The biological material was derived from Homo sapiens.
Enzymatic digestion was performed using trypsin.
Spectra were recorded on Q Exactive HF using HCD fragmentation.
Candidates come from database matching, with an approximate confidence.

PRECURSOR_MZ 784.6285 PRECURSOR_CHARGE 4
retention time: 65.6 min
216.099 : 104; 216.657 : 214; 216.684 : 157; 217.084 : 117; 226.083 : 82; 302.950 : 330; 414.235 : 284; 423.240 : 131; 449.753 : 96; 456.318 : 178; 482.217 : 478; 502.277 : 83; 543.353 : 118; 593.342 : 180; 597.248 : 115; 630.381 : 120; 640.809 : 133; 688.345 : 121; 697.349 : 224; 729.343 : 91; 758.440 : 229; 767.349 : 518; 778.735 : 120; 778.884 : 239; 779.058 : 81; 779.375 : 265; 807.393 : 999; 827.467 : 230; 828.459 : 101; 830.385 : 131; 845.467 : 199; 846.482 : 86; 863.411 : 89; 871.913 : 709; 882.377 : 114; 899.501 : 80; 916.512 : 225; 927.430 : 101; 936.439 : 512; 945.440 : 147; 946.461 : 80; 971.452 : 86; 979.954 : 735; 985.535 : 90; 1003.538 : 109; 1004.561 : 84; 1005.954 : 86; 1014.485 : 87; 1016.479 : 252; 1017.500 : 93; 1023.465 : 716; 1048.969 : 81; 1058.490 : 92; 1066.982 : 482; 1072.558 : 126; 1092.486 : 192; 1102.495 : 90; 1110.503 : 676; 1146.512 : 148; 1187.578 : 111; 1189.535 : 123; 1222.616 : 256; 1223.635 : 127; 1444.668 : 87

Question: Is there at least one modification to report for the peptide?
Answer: Yes. Modification(s): carbamidomethylation on C27.

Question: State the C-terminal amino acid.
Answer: R, that is, arginine.

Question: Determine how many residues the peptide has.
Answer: The peptide is 28 residues long.

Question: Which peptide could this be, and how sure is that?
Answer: KITLSSQSASSSSEEGYLERIDGLDFC(cam)R, 0.99

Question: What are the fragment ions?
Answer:
int(SQ): 216.099
int(SE): 217.084
b8-H2O++: 414.235
b8++: 423.240
b9-H2O++: 449.753
b4: 456.318
y3: 482.217
b10++: 502.277
b5: 543.353
y4: 597.248
b6: 630.381
y10++: 640.809
b14-H2O++: 688.345
b14++: 697.349
b7: 758.440
y6: 767.349
y12++: 778.884
y13++: 807.393
b8-H2O: 827.467
b8-NH3: 828.459
b8: 845.467
b17-NH3++: 863.411
b17++: 871.913
y7: 882.377
b9-NH3: 899.501
b9: 916.512
y15-H2O++: 927.430
y15++: 936.439
y16-NH3++: 971.452
y16++: 979.954
b10-H2O: 985.535
b10: 1003.538
y17++: 1023.465
y18++: 1066.982
b11-H2O: 1072.558
y19++: 1110.503
y21++: 1189.535

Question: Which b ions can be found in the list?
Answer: b4, b5, b6, b7, b8, b9, b10, b14 and b17.

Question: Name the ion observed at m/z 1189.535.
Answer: m/z 1189.535 is due to y21++, that is, the last 21 residues (SASSSSEEGYLERIDGLDFCR), charge 2+.

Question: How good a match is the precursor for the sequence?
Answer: The m/z should be 784.6279 in theory, so the error is +0.7 ppm.

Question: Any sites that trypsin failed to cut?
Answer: 2 left uncut: after K1 and R20.